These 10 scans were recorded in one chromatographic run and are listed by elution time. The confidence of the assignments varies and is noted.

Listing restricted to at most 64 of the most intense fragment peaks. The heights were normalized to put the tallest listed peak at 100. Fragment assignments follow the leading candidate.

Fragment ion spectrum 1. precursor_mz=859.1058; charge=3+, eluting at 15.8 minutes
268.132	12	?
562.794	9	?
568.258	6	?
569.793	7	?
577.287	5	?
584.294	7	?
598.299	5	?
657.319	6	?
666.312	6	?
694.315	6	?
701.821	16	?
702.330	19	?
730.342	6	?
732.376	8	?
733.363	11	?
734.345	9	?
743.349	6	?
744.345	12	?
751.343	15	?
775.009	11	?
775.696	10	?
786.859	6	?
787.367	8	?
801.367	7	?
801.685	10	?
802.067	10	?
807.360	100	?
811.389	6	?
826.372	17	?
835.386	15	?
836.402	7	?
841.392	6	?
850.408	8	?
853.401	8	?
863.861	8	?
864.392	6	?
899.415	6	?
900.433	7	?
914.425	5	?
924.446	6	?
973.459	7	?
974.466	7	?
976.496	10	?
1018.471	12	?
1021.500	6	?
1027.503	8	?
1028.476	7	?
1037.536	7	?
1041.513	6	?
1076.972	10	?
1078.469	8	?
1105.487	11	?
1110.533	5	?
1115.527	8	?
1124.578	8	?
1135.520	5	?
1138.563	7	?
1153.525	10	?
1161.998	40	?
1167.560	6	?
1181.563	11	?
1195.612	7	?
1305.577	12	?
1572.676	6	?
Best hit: unidentified

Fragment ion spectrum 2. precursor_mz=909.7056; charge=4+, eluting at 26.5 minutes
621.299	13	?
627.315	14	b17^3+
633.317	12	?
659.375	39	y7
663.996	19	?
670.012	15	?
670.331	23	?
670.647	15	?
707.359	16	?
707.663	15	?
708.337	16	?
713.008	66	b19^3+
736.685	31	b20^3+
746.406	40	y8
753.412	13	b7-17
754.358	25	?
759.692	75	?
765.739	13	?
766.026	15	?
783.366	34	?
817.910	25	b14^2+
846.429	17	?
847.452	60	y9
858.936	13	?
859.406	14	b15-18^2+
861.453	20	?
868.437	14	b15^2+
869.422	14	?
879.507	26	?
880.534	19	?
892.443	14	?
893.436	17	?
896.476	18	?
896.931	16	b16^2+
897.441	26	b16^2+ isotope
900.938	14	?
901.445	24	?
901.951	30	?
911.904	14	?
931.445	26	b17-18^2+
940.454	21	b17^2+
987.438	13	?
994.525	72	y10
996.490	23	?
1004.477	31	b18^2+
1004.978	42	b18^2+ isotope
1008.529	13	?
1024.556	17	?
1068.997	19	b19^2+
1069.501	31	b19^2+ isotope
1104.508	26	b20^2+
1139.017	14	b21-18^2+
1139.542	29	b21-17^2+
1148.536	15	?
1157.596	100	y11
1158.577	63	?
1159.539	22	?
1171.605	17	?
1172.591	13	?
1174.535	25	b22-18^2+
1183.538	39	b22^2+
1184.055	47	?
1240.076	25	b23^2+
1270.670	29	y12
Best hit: K(me)LLNEASTTHHC(cam)VETGSQEASAIYFTSGTSGLPK (0.20); else KLLNE(me)ASTTHHC(cam)VETGSQEASAIYFTSGTSGLPK (0.10); else KLLNEASTTHHC(cam)VE(me)TGSQEASAIYFTSGTSGLPK (0.05)

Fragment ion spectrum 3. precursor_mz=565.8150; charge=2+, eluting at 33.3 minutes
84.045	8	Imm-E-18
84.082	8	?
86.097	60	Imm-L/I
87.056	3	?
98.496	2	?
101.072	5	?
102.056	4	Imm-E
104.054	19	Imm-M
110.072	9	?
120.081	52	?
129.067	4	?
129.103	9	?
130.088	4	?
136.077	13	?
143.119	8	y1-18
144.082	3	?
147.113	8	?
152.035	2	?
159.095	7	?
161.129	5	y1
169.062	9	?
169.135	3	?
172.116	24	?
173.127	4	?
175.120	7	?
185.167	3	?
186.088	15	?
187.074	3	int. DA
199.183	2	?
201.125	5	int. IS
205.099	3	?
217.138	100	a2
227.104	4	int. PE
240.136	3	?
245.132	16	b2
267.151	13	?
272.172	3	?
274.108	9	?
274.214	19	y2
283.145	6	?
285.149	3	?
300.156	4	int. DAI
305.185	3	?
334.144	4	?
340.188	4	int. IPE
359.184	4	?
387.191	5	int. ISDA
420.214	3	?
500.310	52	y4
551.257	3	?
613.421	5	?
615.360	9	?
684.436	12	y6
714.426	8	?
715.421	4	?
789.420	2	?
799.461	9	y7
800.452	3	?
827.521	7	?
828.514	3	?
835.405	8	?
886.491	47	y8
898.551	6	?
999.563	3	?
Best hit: MISDAIPELK(me) (0.35); else MISDAIPE(me)LK (0.20)

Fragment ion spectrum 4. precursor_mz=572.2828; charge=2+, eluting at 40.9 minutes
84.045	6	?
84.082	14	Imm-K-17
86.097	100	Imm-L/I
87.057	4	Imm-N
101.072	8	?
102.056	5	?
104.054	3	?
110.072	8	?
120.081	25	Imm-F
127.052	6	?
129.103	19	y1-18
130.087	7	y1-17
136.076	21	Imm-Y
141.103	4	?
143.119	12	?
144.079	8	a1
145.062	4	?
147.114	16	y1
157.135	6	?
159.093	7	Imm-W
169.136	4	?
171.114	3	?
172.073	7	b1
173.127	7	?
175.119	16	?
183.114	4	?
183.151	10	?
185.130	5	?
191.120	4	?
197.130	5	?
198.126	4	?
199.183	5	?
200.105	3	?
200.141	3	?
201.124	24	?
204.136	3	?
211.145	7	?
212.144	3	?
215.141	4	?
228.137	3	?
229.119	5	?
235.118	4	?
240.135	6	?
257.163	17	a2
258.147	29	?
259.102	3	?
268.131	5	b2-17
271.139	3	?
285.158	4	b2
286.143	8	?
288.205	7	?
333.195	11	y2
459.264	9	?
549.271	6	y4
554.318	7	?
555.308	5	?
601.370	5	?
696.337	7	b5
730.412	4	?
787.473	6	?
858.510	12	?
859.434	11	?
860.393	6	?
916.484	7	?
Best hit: (cam)-NLYFTDWK (0.70)

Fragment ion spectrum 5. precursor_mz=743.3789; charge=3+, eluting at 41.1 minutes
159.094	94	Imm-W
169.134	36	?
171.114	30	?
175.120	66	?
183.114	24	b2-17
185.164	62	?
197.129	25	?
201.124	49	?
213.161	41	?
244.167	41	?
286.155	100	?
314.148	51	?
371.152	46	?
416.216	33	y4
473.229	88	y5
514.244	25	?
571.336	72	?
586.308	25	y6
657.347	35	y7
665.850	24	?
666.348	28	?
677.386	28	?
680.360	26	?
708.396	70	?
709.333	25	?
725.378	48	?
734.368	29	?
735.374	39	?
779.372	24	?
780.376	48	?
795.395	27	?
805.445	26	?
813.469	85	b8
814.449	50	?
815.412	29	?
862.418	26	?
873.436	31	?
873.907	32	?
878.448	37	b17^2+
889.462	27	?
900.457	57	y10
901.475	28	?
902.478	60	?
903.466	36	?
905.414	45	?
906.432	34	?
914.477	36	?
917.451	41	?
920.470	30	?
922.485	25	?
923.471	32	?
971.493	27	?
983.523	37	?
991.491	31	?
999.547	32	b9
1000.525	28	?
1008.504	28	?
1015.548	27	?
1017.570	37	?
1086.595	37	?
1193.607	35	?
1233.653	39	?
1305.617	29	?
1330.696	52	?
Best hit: K(me)GAVLVC(cam)AWAEEGADALGPDGK (0.35)

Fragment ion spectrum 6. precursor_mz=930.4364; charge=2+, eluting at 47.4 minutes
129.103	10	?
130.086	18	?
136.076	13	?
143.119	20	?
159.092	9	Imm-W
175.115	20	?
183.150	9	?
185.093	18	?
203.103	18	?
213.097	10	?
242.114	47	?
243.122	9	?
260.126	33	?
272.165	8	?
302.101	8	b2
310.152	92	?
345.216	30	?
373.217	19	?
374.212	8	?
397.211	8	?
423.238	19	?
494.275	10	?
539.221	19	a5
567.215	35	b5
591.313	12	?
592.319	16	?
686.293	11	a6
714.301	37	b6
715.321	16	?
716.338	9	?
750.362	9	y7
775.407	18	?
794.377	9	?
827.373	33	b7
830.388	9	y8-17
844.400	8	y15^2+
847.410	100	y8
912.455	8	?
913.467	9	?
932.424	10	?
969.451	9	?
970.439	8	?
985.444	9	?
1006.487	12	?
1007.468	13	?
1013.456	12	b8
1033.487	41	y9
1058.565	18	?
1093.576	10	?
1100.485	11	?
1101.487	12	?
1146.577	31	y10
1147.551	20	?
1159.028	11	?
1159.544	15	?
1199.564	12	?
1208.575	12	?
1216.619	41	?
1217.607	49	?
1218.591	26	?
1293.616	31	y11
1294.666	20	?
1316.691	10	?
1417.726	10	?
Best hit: D(cam)EAGHFLWPGFGENAR (0.15); else (cam)-DEAGHFLWPGFGENAR (0.15); else DE(cam)AGHFLWPGFGENAR (0.05)

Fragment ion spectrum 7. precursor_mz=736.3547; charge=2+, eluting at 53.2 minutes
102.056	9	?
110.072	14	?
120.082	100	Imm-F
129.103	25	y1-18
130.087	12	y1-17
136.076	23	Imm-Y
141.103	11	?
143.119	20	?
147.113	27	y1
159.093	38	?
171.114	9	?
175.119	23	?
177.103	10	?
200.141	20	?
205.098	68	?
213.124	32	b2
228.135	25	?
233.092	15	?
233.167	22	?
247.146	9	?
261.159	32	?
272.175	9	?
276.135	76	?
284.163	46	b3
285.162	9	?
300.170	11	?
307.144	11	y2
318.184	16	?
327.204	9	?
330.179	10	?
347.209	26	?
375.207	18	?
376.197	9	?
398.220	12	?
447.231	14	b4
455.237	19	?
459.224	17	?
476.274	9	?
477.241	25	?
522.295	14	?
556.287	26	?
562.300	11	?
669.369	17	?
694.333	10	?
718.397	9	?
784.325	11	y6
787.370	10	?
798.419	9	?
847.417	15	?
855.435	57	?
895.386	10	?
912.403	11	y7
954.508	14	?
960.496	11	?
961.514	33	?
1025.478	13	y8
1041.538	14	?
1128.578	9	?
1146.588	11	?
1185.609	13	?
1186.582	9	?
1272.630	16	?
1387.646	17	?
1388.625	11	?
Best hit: (fo)-IAAYLQSDQFC(cam)K (0.85)
PTMs: formylation on the N-terminus and carbamidomethylation on C11 | Molecular formula: C65H98N16O21S | Matched intensity: 26% | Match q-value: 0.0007

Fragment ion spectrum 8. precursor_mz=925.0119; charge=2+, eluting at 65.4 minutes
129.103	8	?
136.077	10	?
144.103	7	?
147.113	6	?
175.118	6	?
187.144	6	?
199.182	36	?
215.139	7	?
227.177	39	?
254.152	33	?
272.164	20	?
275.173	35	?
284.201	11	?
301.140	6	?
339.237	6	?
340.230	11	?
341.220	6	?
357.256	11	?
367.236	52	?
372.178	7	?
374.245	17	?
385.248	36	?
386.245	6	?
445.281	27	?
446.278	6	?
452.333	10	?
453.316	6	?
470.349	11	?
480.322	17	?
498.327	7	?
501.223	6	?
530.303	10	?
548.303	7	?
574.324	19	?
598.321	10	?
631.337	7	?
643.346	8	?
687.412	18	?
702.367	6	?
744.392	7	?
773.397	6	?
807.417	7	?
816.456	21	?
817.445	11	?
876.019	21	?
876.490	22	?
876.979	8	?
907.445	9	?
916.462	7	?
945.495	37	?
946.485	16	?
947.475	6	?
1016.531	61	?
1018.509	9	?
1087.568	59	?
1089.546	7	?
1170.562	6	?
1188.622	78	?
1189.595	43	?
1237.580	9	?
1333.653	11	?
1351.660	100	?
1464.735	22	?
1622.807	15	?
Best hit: no reliable match

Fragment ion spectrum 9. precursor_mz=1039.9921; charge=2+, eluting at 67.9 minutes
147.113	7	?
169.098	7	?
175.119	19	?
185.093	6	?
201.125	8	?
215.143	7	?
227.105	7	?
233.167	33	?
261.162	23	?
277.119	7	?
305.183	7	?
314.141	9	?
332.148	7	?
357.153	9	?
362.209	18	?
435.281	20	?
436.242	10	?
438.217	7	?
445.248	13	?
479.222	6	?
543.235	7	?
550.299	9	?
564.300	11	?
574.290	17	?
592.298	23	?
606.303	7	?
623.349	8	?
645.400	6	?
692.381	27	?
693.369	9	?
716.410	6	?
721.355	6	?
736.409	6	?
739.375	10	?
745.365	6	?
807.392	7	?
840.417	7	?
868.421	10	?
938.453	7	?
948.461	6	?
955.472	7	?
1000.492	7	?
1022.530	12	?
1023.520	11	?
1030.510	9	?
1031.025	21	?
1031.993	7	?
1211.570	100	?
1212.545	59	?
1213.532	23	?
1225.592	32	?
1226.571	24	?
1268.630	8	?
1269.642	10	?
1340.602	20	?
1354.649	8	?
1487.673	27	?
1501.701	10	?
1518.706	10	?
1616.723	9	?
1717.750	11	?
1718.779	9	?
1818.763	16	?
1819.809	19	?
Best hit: no reliable match

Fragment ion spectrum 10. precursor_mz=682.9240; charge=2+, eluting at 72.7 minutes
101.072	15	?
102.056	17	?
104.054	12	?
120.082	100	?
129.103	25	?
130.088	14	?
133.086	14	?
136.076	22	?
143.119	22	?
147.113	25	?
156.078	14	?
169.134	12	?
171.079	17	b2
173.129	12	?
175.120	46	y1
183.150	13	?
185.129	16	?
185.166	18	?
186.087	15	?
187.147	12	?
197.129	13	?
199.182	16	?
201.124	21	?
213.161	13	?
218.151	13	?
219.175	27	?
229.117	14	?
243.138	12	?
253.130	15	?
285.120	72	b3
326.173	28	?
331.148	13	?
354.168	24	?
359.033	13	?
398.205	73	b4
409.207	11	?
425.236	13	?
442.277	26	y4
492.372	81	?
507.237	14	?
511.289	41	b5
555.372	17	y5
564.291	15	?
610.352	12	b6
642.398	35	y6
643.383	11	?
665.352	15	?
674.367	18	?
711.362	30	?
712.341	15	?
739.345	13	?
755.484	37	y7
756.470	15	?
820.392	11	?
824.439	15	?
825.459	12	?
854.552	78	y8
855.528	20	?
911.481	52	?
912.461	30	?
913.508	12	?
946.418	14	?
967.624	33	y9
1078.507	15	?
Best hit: (fo)-AANLIVLSLPVAR (0.90)
PTMs: formylation on the N-terminus | Molecular formula: C62H109N17O17 | Matched intensity: 32% | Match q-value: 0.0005

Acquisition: Taxonomy: Homo sapiens. The digesting enzyme was trypsin. How were the spectra acquired? On Q Exactive HF, using HCD.